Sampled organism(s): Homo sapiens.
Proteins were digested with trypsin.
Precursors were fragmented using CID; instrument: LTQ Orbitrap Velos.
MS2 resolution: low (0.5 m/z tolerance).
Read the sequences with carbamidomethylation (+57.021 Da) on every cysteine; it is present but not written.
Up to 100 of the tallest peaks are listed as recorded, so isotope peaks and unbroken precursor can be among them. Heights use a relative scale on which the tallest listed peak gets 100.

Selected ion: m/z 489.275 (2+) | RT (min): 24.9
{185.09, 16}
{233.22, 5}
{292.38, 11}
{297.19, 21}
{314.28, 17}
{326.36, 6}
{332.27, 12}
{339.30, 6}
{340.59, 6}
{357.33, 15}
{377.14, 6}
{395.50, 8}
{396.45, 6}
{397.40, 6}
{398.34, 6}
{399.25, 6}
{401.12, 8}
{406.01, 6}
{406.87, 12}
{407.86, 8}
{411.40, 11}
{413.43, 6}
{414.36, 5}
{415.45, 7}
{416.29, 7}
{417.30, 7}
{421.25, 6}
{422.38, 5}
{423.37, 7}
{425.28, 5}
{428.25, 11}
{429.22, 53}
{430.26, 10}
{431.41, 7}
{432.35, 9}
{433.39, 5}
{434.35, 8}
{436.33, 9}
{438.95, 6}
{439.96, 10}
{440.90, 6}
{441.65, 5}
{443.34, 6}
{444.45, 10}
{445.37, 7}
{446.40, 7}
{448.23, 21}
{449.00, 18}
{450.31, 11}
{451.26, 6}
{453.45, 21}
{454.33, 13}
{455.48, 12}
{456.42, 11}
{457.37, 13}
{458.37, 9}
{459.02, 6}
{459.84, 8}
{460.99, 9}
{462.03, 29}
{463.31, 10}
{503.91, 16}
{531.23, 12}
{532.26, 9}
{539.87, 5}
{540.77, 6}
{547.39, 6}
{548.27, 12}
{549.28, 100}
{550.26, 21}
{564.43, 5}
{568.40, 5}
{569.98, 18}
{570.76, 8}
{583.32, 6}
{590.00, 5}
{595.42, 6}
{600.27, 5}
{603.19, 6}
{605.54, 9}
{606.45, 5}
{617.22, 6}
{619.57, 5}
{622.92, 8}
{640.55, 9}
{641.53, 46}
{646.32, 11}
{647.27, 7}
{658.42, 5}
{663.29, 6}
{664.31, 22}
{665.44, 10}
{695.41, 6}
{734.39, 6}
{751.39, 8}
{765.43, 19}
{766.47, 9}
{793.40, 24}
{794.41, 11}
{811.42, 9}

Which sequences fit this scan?
FR(+10.01)DGPPLR(+10.01) (95%)

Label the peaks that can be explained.
* 549.28 = y5
* 429.22 = b3
* 793.40 = b7
* 664.31 = y6
* 550.26 = y5+i
* 297.19 = b2-NH3
* 314.28 = b2
* 185.09 = y1
* 646.32 = y6-H2O
* 794.41 = b7+i
* 430.26 = b3+i
* 665.44 = y6+i
* 401.12 = a3
* 663.29 = b6-NH3
* 583.32 = b5

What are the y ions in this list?
y1, y5 and y6.